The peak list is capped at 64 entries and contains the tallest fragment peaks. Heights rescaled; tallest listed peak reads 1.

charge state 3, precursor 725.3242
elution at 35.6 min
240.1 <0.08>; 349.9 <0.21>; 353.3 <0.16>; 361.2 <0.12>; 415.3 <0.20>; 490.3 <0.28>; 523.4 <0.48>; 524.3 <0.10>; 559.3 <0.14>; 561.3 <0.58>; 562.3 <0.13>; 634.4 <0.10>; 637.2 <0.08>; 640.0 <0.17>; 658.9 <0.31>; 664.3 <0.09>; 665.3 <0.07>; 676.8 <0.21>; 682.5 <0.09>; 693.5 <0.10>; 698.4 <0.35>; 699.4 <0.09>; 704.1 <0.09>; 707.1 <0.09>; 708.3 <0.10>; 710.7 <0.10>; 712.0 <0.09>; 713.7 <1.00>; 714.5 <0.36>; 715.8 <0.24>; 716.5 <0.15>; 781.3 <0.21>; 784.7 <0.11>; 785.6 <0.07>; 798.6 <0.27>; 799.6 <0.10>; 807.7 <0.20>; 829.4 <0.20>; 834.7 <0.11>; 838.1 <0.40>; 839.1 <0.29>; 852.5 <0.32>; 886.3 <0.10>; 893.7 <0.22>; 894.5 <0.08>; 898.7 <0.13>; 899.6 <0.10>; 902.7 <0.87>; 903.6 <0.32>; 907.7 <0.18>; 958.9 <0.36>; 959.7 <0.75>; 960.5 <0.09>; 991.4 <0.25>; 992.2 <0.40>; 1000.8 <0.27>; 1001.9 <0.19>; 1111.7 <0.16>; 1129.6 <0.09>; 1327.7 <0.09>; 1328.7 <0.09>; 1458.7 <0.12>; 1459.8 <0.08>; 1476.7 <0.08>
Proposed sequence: EQIENMIRDSEMHAEADR
Estimated probability: 99%
Mods: none | Monoisotopic mass: 2172.9528 Da | Backbone bonds with an ion: 13 of 17 | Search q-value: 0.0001 | Precursor neutral mass: 2172.951 Da | Residues the ladder does not order: M6-I7, R8-D9, S10-E11, A16-D17
Fragment ions:
240.1 <0.08> b2-H2O; 349.9 <0.21> y6++; 353.3 <0.16> b3-H2O; 361.2 <0.12> y3; 415.3 <0.20> y7++; 490.3 <0.28> y4; 523.4 <0.48> y9++; 524.3 <0.10> n/a; 559.3 <0.14> y14+++; 561.3 <0.58> y5; 562.3 <0.13> y5 M+1; 634.4 <0.10> n/a; 637.2 <0.08> n/a; 640.0 <0.17> y16+++; 658.9 <0.31> y11++; 664.3 <0.09> n/a; 665.3 <0.07> n/a; 676.8 <0.21> n/a; 682.5 <0.09> y17+++; 693.5 <0.10> n/a; 698.4 <0.35> y6; 699.4 <0.09> y6 M+1; 704.1 <0.09> n/a; 707.1 <0.09> n/a; 708.3 <0.10> n/a; 710.7 <0.10> n/a; 712.0 <0.09> n/a; 713.7 <1.00> n/a; 714.5 <0.36> n/a; 715.8 <0.24> n/a; 716.5 <0.15> n/a; 781.3 <0.21> y13++; 784.7 <0.11> n/a; 785.6 <0.07> n/a; 798.6 <0.27> b13-H2O++; 799.6 <0.10> n/a; 807.7 <0.20> b13++; 829.4 <0.20> y7; 834.7 <0.11> n/a; 838.1 <0.40> y14++; 839.1 <0.29> n/a; 852.5 <0.32> n/a; 886.3 <0.10> n/a; 893.7 <0.22> n/a; 894.5 <0.08> n/a; 898.7 <0.13> n/a; 899.6 <0.10> n/a; 902.7 <0.87> y15++; 903.6 <0.32> n/a; 907.7 <0.18> b15++; 958.9 <0.36> y16++; 959.7 <0.75> n/a; 960.5 <0.09> n/a; 991.4 <0.25> b17-H2O++; 992.2 <0.40> n/a; 1000.8 <0.27> b17++; 1001.9 <0.19> n/a; 1111.7 <0.16> n/a; 1129.6 <0.09> b9; 1327.7 <0.09> b11-H2O; 1328.7 <0.09> b11-H2O M+1; 1458.7 <0.12> b12-H2O; 1459.8 <0.08> b12-H2O M+1; 1476.7 <0.08> b12

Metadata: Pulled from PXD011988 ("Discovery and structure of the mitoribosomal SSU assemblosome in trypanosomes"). This sample is of Trypanosoma brucei brucei TREU927 origin. Reduction (TCEP), alkylation (iodoacetamide), Lys-C and trypsin digestion, Sep-Pak tC18 cleanup; LC-MS/MS on LTQ Orbitrap Elite, 120,000 resolution MS1, ion trap fragmentation. Sample details: strain: TREU927; material: affinity-purified mitoribosomal small subunit assembly intermediate. The peptides come from proteins digested with trypsin. Instrument for these spectra: LTQ Orbitrap Elite. Fragment m/z values are accurate only to about 0.5.